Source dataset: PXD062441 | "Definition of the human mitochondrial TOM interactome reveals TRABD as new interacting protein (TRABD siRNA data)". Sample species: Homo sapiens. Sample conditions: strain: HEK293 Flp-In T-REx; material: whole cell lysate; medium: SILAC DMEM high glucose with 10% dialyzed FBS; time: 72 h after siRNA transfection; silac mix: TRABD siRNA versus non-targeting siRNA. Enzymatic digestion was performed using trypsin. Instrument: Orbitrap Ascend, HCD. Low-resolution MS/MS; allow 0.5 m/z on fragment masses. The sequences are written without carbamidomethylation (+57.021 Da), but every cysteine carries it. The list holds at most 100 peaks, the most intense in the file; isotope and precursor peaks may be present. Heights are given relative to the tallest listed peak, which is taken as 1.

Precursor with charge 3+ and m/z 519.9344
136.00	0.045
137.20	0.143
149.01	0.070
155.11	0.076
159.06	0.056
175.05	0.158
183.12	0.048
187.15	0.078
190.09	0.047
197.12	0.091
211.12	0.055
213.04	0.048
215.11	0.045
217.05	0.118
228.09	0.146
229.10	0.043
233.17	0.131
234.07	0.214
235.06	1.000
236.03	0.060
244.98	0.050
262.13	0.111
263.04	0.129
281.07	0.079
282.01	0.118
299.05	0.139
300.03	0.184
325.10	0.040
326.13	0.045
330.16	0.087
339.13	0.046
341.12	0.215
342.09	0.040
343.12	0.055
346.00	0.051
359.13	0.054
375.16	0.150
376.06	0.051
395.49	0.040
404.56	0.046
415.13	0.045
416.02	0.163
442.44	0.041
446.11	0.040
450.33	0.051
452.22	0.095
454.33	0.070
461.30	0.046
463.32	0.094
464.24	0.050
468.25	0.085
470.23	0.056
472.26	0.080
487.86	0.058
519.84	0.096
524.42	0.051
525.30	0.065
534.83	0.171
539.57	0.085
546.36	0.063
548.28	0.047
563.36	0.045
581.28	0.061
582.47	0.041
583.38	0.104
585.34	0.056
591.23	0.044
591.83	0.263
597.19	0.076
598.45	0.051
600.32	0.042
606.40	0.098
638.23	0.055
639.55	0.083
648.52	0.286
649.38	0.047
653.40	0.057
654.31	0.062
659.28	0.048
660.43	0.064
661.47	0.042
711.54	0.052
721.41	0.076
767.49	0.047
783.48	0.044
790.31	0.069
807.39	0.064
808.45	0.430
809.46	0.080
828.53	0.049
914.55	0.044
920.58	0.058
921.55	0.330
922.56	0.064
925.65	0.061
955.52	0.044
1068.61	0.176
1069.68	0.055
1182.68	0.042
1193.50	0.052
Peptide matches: {"DFINFISDK[+8.0142]EWK[+8.0142]": "99%"}
Molecular formula: C61[13C]12H104N12[15N]4O21 | Precursor error: -2.1 ppm | Explained intensity: 43% | Bond coverage: 10 of 11 | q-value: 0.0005 | Protein: Thioredoxin-related transmembrane protein 1 (TMX1, Q9H3N1) | Protein positions: 122-133 | Observed mass: 1556.781 Da | Order taken from the database: D1-F2
Fragment annotation: y1-H2O+ (137.20), y1+ (155.11), immonium W (159.06), a2+ (235.06), b2+ (263.04), y2+ (341.12), y3-H2O+ (452.22), y7++ (461.30), y3+ (470.23), b4-H2O+ (472.26), y8++ (534.83), y9++ (591.83), y4+ (606.40), y10-H2O++ (639.55), y10++ (648.52), y5+ (721.41), y6+ (808.45), y6+ iso1 (809.46), y7+ (921.55), y7+ iso1 (922.56), y8+ (1068.61), y8+ iso1 (1069.68), y9+ (1182.68)